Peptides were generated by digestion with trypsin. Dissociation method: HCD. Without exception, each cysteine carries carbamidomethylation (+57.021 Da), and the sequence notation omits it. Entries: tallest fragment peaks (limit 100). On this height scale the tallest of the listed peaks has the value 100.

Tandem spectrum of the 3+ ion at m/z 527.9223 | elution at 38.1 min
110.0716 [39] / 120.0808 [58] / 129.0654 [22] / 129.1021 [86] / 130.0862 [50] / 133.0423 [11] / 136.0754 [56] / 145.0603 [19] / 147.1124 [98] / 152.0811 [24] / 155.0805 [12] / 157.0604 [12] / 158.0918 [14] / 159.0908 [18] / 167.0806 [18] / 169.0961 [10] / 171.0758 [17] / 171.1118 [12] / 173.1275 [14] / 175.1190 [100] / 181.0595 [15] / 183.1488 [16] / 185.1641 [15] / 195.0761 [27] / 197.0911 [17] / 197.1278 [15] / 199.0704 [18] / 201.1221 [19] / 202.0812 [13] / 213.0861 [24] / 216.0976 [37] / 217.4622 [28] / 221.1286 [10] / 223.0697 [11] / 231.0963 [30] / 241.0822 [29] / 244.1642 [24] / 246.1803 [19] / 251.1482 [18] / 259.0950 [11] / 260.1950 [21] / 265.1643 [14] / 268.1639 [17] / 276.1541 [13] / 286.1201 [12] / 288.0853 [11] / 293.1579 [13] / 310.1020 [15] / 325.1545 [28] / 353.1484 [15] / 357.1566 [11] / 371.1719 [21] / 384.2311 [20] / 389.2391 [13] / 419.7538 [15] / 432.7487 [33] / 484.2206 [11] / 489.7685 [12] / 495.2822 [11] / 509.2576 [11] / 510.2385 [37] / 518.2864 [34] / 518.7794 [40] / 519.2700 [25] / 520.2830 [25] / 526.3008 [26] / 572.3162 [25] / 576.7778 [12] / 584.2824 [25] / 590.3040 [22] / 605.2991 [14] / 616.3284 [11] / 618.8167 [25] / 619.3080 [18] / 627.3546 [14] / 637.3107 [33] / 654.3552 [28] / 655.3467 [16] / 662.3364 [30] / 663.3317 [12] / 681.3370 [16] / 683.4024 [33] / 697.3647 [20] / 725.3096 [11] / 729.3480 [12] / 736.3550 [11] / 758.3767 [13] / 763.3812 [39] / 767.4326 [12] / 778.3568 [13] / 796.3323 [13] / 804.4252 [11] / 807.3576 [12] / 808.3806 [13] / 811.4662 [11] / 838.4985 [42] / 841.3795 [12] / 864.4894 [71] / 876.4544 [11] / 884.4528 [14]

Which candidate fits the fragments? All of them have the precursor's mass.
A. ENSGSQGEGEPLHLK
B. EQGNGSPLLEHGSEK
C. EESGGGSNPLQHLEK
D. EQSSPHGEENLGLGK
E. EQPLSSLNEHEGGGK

Candidate C.

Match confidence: secure
Peak labels:
mz,ion
147.1124,y1
129.1021,y1-H2O
864.4894,y7
130.0862,y1-NH3
110.0716,Imm-H
432.7487,y7 2+
662.3364,y13 2+
231.0963,a2
241.0822,b2-H2O
654.3552,y5
526.3008,y4
618.8167,y12 2+
590.3040,y11 2+
384.2311,y6 2+
389.2391,y3
276.1541,y2
202.0812,int(SGG)
489.7685,y8 2+
767.4326,y6
259.0950,b2